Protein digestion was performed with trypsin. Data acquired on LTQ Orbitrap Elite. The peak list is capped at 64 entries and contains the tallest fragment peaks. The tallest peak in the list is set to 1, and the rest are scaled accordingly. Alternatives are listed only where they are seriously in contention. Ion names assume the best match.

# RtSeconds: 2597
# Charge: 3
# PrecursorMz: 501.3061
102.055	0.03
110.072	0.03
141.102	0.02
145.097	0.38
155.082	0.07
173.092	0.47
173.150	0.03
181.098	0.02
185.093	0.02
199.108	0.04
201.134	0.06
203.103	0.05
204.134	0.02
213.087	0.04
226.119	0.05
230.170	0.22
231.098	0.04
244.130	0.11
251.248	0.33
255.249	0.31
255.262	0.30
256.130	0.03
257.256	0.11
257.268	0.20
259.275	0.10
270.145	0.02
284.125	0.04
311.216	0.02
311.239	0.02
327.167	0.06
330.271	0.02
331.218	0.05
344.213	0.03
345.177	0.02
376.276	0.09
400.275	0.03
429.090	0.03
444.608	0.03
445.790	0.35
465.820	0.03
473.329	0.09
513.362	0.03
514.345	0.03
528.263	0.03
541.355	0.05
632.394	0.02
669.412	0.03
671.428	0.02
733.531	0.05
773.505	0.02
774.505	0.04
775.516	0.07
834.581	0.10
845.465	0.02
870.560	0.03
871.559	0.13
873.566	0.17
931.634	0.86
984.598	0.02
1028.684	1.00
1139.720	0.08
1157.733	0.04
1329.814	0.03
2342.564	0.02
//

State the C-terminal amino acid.
K (lysine).

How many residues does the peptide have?
Number of residues: 10.

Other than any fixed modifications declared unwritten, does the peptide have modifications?
Yes, a TMT 6/10/11-plex tag on K9 and a TMT 6/10/11-plex tag on K10.

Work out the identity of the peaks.
376.276 y1 +K[+229.1629], 733.531 y2 +K[+229.1629], 834.581 y3 +T, 931.634 y4 +P, 1028.684 y5 +P, 1157.733 y6 +E, 1329.814 y8 +AT, 173.092 b2 +TA, 244.130 b3 +A, 345.177 b4 +T, 1139.720 y6-H2O, 155.082 b2-H2O, 226.119 b3-H2O, 327.167 b4-H2O, 145.097 a2, 181.098 int. PT-H2O, 199.108 int. PT, 203.103 int. TE-CO, 213.087 int. TE-H2O, 231.098 int. TE, 102.055 imm. E, 230.170 tag ion

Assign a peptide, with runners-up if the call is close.
TAATEPPTK[+229.1629]K[+229.1629] [very strong]

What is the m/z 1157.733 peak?
The identity of the m/z 1157.733 peak is y6: the last 6 residues (EPPTKK), charge 1+.

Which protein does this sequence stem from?
UDP-glucose 6-dehydrogenase (A0A3Q2DVF3), residues 484 to 493; it is shared, with other genes numbering 1.

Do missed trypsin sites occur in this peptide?
The number of missed sites is 1: after K9.

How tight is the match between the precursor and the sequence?
theoretical_mz=501.3045; error=+3.1 ppm.